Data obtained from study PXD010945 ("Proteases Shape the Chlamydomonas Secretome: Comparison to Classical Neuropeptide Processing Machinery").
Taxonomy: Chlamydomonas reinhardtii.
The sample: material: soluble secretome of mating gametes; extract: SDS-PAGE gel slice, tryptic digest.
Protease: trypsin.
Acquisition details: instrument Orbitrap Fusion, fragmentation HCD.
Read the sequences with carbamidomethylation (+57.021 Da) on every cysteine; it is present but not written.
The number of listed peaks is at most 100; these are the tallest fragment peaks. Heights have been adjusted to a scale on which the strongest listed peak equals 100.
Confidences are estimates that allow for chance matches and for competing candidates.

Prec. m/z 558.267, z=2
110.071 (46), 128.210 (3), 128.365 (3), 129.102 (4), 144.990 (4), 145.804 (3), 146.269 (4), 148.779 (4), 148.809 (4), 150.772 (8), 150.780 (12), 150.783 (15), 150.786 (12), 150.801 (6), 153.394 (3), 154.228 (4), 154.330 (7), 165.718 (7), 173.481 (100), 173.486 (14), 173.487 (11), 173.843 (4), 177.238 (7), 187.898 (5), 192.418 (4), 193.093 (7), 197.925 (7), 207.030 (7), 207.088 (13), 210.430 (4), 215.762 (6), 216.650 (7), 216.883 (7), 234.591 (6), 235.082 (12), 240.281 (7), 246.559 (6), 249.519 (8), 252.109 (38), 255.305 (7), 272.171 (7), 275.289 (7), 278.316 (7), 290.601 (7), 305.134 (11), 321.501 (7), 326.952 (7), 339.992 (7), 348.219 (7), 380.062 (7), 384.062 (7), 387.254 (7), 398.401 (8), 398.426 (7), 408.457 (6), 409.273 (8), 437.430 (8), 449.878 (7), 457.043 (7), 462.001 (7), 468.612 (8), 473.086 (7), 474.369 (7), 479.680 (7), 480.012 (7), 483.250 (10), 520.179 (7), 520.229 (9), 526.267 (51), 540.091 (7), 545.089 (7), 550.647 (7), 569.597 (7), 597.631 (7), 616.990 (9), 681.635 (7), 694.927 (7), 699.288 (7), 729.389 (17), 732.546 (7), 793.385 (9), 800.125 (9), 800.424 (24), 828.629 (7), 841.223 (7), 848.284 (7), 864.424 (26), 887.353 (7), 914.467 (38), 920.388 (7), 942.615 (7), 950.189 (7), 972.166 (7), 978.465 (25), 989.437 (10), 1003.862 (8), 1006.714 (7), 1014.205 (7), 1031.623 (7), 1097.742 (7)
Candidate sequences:
* HNASAM(ox)EIAR (good, 90%)
Modifications: oxidation on M6; Formula: C44H74N16O16S; Bond coverage: 3 of 9; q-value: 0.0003; Source protein: plant cystathionine gamma-synthase (CHLRE_03g144627v5, A8J355); Residues: 337-346; Taxon: Chlamydomonas reinhardtii; Neutral mass: 1114.519 Da
Fragment ions: 110.071 -> imm(H), 235.082 -> b2-NH3, 252.109 -> b2, 305.134 -> b3-H2O, 526.267 -> precursor-CH4SO 2+, 729.389 -> y7-CH4SO, 793.385 -> y7, 800.424 -> y8-CH4SO, 864.424 -> y8, 914.467 -> y9-CH4SO, 978.465 -> y9